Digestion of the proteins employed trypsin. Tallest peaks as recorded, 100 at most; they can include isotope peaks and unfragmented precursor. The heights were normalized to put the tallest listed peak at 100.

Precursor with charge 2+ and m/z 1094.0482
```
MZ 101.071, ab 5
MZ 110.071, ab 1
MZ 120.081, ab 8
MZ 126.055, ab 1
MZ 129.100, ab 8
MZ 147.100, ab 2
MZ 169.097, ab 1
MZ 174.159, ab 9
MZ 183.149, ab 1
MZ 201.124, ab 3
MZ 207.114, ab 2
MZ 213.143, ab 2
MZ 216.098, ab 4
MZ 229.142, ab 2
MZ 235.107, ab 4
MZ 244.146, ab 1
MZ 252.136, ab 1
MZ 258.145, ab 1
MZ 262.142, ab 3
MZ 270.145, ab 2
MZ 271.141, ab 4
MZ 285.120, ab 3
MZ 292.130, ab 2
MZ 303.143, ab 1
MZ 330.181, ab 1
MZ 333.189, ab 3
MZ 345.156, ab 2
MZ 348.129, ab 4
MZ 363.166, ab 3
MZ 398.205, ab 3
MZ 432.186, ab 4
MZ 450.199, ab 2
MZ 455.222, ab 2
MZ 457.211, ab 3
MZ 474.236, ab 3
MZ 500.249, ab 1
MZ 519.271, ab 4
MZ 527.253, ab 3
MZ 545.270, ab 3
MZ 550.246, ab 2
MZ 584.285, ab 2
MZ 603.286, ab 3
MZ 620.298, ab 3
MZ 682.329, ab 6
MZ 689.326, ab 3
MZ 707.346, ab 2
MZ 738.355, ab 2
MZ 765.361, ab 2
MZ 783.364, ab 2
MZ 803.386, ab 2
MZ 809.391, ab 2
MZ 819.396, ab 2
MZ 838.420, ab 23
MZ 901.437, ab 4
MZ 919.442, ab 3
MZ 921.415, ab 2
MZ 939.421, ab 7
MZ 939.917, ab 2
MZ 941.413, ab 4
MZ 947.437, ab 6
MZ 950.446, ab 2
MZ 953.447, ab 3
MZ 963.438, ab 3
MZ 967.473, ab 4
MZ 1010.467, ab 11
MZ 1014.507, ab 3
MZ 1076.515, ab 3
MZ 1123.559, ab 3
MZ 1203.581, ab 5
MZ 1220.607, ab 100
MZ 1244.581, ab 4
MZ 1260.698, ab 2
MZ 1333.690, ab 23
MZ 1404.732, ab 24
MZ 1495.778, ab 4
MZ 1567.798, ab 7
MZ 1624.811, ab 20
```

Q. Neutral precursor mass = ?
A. Subtract 1.00728 from the m/z and multiply the result by 2: 2186.082 Da.

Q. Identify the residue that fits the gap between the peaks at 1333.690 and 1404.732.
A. The gap is 71.042, which matches alanine (A), residue mass 71.037.

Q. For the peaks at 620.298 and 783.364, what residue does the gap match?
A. The interval measures 163.066 and matches tyrosine (Y), residue mass 163.063.

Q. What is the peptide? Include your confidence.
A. FSQSLGYALPIGDGVYWASR
How sure: high

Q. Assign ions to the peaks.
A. 101.071: immonium Q, 120.081: immonium F, 201.124: internal SL, 207.114: a2, 216.098: internal SQ, 235.107: b2, 258.145: internal SLG, 292.130: internal GYA, 333.189: y3, 345.156: b3-18, 363.166: b3, 432.186: b4-18, 450.199: b4, 519.271: y4, 545.270: b5-18, 603.286: b6-17, 620.298: b6, 682.329: y5, 765.361: b7-18, 783.364: b7, 838.420: y7, 950.446: b9-17, 953.447: y8, 967.473: b9, 1010.467: y9, 1123.559: y10, 1203.581: y11-17, 1220.607: y11, 1333.690: y12, 1404.732: y13, 1567.798: y14, 1624.811: y15

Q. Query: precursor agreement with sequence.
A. Computed m/z 1094.0471, giving +1.0 ppm error.

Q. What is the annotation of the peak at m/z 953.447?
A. Identity of m/z 953.447: y8 - the last 8 residues (DGVYWASR), charge 1+.